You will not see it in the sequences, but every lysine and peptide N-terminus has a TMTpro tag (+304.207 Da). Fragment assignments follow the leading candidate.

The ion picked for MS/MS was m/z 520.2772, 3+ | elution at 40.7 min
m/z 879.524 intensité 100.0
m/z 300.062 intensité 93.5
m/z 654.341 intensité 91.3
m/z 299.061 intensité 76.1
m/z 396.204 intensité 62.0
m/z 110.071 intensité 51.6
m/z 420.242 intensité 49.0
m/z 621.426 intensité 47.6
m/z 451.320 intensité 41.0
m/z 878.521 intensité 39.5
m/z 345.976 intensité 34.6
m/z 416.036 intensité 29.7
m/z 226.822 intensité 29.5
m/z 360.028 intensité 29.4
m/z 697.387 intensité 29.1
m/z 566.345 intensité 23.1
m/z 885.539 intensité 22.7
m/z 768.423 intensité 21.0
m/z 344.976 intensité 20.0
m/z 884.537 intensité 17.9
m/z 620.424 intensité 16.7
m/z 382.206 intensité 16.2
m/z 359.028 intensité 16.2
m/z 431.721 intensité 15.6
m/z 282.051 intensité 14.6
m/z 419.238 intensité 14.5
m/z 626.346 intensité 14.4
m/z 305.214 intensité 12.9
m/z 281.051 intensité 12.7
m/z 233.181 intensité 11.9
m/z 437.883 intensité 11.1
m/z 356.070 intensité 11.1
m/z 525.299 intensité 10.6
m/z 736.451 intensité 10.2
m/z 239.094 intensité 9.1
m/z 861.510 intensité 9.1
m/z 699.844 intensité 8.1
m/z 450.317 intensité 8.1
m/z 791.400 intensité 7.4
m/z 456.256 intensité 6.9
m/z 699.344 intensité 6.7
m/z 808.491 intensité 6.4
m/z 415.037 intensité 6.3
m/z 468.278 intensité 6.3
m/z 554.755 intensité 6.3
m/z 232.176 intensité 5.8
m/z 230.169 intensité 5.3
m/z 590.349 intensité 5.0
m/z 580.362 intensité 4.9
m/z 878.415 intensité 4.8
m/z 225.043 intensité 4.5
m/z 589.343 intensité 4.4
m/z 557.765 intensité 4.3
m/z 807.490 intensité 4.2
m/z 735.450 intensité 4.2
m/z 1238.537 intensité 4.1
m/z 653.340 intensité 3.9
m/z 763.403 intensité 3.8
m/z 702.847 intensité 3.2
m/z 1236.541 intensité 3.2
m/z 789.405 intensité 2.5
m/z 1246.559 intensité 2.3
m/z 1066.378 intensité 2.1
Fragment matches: 451.320 -> y1 +K | 566.345 -> y2 +D | 697.387 -> y3 +M | 768.423 -> y4 +A | 468.278 -> b1 +Y | 525.299 -> b2 +G | 654.341 -> b3 +E | 791.400 -> b4 +H | 396.204 -> b4++ | 431.721 -> b5++ +A | 554.755 -> b7++ +MD | 626.346 -> a3 | 763.403 -> a4 | 110.071 -> Imm-H | 305.214 -> whole tag
Sequences that fit:
1. YGEHAMDK (99%)
Molecular formula: C56[13C]14H109N13[15N]4O20S | Precursor mass error: -0.6 ppm | Share of listed intensity explained: 32% | Bond coverage: 7 of 7 | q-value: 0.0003 | Precursor neutral mass: 1557.810 Da

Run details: The protein sample was treated with trypsin for digestion. The instrument was Orbitrap Fusion Lumos.